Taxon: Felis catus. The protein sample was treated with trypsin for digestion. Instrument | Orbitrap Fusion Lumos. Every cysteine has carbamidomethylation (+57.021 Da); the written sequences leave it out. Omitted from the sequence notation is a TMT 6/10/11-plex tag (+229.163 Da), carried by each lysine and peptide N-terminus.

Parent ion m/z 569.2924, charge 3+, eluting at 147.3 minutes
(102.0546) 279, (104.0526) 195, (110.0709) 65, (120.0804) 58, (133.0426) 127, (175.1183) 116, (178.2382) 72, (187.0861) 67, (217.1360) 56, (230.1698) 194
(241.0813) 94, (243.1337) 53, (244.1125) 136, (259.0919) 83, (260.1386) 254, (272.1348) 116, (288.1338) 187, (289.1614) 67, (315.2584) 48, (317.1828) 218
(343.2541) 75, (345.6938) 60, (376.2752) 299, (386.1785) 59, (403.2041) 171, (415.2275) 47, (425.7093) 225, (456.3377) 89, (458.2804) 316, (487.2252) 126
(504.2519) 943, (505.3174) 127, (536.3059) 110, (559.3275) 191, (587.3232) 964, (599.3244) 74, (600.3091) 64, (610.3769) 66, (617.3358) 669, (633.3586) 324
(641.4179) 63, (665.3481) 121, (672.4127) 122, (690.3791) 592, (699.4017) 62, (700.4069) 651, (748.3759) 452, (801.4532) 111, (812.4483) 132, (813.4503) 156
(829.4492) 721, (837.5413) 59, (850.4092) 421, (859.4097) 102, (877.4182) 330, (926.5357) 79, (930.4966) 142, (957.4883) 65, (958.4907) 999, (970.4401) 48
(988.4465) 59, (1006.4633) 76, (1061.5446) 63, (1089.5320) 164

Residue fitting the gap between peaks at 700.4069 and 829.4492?
The two peaks differ by 129.0423; this matches glutamate (E), residue mass 129.0426.

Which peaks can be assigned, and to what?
[(175.1183, "y1"), (289.1614, "y2"), (403.2041, "y3"), (504.2519, "y4"), (617.3358, "y5"), (748.3759, "y6"), (877.4182, "y7"), (1006.4633, "y8"), (343.2541, "b1"), (458.2804, "b2"), (587.3232, "b3"), (700.4069, "b4"), (829.4492, "b5"), (958.4907, "b6"), (1089.5320, "b7"), (272.1348, "y2-NH3"), (386.1785, "y3-NH3"), (487.2252, "y4-NH3"), (599.3244, "y5-H2O"), (600.3091, "y5-NH3"), (859.4097, "y7-H2O"), (988.4465, "y8-H2O"), (315.2584, "a1"), (559.3275, "a3"), (672.4127, "a4"), (801.4532, "a5"), (930.4966, "a6"), (241.0813, "internal-EE-H2O"), (243.1337, "internal-EL"), (259.0919, "internal-EE"), (102.0546, "immonium E"), (104.0526, "immonium M"), (230.1698, "whole tag")]

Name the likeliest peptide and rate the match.
IDELEEMLTNNR
ID confidence: firm
Other possibilities: none found

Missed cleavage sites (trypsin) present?
Zero.

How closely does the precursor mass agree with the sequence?
Against the calculated m/z of 569.2925, the error is -0.1 ppm.

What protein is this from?
NADH dehydrogenase [ubiquinone] iron-sulfur protein 2, mitochondrial (NDUFS2, A0ABI7XYQ6), residues 322 to 333.

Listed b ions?
b1, b2, b3, b4, b5, b6 and b7.